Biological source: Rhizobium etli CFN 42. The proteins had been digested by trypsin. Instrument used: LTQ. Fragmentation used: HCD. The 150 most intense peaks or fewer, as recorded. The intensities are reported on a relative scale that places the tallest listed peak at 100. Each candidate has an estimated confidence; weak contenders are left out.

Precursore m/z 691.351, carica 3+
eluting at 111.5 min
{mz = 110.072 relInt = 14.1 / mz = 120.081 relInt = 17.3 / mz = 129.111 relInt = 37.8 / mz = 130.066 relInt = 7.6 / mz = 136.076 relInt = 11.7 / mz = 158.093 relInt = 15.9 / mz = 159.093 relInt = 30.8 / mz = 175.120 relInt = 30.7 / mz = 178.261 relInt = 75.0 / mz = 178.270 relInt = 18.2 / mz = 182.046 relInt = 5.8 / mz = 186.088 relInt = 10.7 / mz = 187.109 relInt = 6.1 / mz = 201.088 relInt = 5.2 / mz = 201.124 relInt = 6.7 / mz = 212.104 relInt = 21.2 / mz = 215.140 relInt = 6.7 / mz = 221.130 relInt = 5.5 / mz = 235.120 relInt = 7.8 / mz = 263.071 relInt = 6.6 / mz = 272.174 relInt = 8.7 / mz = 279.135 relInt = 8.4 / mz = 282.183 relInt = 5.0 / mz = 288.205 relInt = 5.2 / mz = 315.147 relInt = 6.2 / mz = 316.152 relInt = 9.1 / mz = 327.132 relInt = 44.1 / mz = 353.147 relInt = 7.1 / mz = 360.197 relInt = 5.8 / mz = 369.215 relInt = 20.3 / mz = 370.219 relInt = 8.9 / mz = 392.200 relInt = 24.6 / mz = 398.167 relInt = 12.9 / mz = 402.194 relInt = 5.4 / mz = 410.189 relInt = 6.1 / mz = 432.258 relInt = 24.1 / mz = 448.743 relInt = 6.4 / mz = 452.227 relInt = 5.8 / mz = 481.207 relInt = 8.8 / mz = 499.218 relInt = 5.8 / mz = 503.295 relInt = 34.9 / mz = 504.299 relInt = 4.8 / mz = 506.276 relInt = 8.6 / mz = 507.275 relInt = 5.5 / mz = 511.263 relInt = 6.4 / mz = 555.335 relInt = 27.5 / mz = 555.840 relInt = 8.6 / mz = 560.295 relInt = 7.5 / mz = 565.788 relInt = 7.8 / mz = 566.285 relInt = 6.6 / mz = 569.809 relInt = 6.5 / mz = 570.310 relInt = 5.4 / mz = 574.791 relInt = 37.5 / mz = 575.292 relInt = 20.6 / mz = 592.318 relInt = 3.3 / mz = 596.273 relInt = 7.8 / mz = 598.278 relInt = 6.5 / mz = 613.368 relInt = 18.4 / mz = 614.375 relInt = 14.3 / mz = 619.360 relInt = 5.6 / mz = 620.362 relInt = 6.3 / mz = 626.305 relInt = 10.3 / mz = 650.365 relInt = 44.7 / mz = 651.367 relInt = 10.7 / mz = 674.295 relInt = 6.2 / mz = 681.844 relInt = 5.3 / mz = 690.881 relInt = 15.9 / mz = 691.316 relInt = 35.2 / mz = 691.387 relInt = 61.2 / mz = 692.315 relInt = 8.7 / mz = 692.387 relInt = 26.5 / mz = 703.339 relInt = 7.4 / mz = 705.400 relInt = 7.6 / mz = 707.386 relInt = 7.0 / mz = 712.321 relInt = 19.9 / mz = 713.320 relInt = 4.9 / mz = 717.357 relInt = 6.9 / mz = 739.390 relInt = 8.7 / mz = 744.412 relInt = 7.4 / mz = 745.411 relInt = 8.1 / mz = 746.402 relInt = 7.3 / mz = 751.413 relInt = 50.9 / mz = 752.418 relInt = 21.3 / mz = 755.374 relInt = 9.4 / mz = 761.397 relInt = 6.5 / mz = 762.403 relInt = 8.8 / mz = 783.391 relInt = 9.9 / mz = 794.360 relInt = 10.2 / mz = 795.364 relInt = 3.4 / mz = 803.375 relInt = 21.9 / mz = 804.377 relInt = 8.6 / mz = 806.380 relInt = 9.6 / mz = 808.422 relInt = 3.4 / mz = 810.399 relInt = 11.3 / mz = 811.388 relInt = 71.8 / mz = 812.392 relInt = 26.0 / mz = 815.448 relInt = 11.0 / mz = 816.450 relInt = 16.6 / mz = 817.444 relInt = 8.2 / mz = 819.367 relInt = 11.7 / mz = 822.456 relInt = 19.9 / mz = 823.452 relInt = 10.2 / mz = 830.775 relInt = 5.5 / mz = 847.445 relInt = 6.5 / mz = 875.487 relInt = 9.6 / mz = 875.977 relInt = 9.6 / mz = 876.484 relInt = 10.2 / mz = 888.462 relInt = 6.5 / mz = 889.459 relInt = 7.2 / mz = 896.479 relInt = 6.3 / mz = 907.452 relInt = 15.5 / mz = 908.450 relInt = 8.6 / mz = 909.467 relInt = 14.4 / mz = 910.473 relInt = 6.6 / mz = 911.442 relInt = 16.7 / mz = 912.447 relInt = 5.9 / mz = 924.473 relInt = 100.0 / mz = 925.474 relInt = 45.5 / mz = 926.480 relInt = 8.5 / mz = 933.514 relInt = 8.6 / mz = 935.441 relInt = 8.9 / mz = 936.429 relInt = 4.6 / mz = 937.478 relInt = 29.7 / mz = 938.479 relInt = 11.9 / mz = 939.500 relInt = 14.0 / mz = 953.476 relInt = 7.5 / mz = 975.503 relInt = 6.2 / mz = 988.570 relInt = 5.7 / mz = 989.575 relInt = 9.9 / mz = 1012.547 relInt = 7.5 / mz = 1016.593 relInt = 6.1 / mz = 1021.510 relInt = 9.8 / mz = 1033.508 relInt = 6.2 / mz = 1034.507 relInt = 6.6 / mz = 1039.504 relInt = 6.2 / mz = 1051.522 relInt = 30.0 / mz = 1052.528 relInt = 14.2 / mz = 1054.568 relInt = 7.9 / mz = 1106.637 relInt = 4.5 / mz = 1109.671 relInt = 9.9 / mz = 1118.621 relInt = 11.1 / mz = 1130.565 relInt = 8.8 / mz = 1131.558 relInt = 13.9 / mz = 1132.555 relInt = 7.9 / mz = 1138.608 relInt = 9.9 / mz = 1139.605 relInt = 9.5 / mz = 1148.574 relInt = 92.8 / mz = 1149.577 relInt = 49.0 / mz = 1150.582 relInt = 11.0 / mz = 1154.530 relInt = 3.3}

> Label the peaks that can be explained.
* 175.12 = y1
* 432.26 = y4
* 503.30 = y5
* 650.37 = y6
* 751.41 = y7
* 822.46 = y8
* 937.48 = y9
* 1051.52 = y10
* 1148.57 = y11
* 574.79 = y11++
* 186.09 = b2
* 598.28 = b6
* 712.32 = b7
* 811.39 = b8
* 924.47 = b9
* 511.26 = b10++
* 1033.51 = y10-H2O
* 1130.57 = y11-H2O
* 1131.56 = y11-NH3
* 565.79 = y11-H2O++
* 794.36 = b8-NH3
* 907.45 = b9-NH3
* 158.09 = a2
* 783.39 = a8
* 896.48 = a9
* 201.12 = internal TV
* 212.10 = internal PN
* 327.13 = internal PND
* 398.17 = internal PNDA
* 499.22 = internal PNDAT
* 110.07 = imm(H)
* 120.08 = imm(F)
* 504.30 = y5 isotope
* 566.29 = y11-H2O++ isotope
* 575.29 = y11++ isotope
* 651.37 = y6 isotope
* 713.32 = b7 isotope
* 752.42 = y7 isotope
* 795.36 = b8-NH3 isotope
* 812.39 = b8 isotope
* 823.45 = y8 isotope
* 908.45 = b9-NH3 isotope
* 925.47 = b9 isotope
* 926.48 = b9 2nd isotope
* 938.48 = y9 isotope
* 1034.51 = y10-H2O isotope
* 1052.53 = y10 isotope
* 1132.56 = y11-NH3 isotope
* 1149.58 = y11 isotope
* 1150.58 = y11 2nd isotope

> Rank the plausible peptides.
NAGFAHNVIPNDATFAGTVR
Confidence in the match: firm

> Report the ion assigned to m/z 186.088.
m/z 186.088 is b2: the first 2 residues (NA), charge 1+.

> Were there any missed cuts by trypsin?
No site was missed.